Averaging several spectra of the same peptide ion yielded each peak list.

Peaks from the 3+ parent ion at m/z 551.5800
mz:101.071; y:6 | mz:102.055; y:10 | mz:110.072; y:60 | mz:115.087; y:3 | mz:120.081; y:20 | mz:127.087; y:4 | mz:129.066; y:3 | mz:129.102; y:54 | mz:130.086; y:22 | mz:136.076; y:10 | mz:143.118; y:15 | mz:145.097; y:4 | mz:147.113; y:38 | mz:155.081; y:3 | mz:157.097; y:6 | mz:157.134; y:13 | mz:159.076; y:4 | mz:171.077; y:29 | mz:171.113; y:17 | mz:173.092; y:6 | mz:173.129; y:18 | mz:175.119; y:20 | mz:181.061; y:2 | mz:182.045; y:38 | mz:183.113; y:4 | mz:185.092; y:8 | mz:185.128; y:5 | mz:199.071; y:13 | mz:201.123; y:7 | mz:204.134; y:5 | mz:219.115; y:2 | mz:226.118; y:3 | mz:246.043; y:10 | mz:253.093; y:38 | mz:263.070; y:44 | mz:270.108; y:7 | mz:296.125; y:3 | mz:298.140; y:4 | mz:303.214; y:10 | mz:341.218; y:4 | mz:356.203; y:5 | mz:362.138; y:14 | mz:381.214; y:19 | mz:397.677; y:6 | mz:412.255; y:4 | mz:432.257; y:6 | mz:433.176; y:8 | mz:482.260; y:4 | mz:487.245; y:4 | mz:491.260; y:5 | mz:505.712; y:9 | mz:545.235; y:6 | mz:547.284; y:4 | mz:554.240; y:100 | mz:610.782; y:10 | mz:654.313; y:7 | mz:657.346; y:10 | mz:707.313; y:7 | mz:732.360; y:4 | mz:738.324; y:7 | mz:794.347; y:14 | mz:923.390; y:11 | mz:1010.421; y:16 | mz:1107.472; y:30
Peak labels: y1 +R at 175.119, y2 +K at 303.214, y3 +E at 432.257, y4 +D at 547.284, y5 +C[Carbamidomethyl] at 707.313, y6 +S at 794.347, y6^2 at 397.677, y7 +E at 923.390, y8 +S at 1010.421, y8^2 at 505.712, y9 +P at 1107.472, y9^2 at 554.240, y10^2 +I at 610.782, b2 +DM[Oxidation] at 263.070, b3 +V at 362.138, b4 +A at 433.176, y9-H2O^2 at 545.235, b2-CH4SO at 199.071, b3-CH4SO at 298.140, b5-CH4SO at 482.260, imm(E) at 102.055
Best candidate: DM[Oxidation]VAIPSESC[Carbamidomethyl]DEKR
Probability: 99%
Mods: oxidation on M2 and carbamidomethylation on C10
Theoretical neutral mass: 1651.7182 Da
Organism: Escherichia coli
Stretches of unproven order: D1-M2

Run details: The sample was taken from Escherichia coli. Acquired with HCD fragmentation.